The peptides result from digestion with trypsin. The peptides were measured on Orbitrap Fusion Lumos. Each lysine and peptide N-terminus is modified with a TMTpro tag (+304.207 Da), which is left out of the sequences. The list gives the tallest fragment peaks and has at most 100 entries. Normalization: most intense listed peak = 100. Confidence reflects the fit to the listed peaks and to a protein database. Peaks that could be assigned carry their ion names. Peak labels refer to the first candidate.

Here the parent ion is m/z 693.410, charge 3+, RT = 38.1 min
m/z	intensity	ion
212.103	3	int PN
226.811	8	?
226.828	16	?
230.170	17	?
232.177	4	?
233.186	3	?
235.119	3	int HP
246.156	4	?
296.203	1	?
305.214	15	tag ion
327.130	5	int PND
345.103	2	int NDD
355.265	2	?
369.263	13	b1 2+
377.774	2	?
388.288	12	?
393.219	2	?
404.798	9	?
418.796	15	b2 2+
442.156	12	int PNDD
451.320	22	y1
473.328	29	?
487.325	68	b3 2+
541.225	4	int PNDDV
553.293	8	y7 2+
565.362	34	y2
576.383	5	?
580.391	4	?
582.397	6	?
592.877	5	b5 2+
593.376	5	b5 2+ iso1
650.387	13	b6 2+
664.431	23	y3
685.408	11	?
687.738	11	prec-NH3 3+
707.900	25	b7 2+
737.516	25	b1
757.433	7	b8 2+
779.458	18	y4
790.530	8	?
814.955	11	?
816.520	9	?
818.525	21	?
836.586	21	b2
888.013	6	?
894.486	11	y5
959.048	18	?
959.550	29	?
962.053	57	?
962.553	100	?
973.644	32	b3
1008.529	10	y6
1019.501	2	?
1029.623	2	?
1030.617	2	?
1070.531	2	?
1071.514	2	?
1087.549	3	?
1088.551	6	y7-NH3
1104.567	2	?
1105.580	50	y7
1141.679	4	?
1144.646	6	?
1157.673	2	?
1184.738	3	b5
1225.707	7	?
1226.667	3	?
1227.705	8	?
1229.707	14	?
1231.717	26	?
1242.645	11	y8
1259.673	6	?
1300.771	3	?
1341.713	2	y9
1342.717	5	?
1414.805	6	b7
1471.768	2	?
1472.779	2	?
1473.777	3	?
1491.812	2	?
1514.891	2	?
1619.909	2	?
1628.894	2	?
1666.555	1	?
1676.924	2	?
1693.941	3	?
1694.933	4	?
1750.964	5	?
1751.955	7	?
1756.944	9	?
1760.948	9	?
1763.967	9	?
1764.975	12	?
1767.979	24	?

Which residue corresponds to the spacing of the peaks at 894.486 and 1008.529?
The gap comes to 114.043. The residue that fits is asparagine (N), residue mass 114.043.

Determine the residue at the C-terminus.
K (lysine).

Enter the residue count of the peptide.
Number of residues: 10.

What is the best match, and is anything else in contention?
1) KVHPNDDVNK: confident

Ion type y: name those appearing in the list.
y1, y2, y3, y4, y5, y6, y7, y8 and y9.

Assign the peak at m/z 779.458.
Ion y4 is the peak at m/z 779.458: the last 4 residues (DVNK), charge 1+.